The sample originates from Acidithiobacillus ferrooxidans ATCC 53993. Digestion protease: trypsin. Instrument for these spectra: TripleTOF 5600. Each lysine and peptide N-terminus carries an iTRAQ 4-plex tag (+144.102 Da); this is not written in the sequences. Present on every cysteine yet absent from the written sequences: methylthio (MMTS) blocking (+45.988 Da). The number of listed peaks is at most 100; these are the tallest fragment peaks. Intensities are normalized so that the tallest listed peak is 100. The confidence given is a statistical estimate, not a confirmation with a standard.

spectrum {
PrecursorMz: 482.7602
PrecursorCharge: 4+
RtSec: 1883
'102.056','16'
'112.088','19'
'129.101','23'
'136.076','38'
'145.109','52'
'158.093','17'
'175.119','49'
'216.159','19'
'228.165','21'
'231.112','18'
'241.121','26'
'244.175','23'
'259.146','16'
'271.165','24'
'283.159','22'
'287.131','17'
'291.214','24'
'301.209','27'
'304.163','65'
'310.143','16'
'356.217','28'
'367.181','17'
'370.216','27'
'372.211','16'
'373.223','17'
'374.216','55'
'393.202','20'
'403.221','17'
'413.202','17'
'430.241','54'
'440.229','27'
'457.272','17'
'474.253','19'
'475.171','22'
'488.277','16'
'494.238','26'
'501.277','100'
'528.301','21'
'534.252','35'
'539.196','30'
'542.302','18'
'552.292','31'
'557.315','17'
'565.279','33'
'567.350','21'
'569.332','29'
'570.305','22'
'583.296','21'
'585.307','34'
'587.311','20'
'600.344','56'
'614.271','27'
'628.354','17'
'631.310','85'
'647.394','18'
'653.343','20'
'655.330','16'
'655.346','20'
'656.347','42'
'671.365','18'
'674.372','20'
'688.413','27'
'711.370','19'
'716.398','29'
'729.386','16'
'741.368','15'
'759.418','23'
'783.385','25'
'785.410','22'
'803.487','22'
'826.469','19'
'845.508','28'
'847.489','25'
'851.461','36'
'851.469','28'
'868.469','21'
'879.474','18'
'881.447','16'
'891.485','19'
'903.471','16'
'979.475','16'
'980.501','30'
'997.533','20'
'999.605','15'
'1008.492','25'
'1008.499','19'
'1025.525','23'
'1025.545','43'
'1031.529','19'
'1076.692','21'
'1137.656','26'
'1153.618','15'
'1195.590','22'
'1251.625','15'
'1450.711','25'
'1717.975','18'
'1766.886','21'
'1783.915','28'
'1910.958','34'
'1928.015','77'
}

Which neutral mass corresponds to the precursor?
Multiplying (m/z − 1.00728) by 4 gives a neutral mass of 1927.012 Da.

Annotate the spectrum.
631.310 y5 | 1928.015 parent | 304.163 y2 | 600.344 int. EKPT | 145.109 whole tag | 175.119 y1 | 136.076 immonium Y | 534.252 y4 | 585.307 b11 3+ | 569.332 b3-NH3 | 716.398 b4-NH3 | 614.271 y5-NH3 | 440.229 b5-NH3 2+ | 301.209 b1 | 1025.525 b6 | 1195.590 y8 | 868.469 b11-H2O 2+ | 997.533 a6 | 1008.499 b6-NH3 | 112.088 immonium R-NH3 | 879.474 b5-NH3 | 542.302 b10 3+ | 287.131 y2-NH3 | 158.093 y1-NH3 | 102.056 immonium E

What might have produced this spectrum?
RREFYEKPTEER
Confidence in the match: very high
Runners-up: none found

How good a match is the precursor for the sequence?
m/z calculated: 482.7612. Resulting error: -2.0 ppm.

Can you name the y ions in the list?
y1, y2, y4, y5 and y8.

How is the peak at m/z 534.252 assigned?
The peak at m/z 534.252 comes from y4, that is, the last 4 residues (TEER), charge 1+.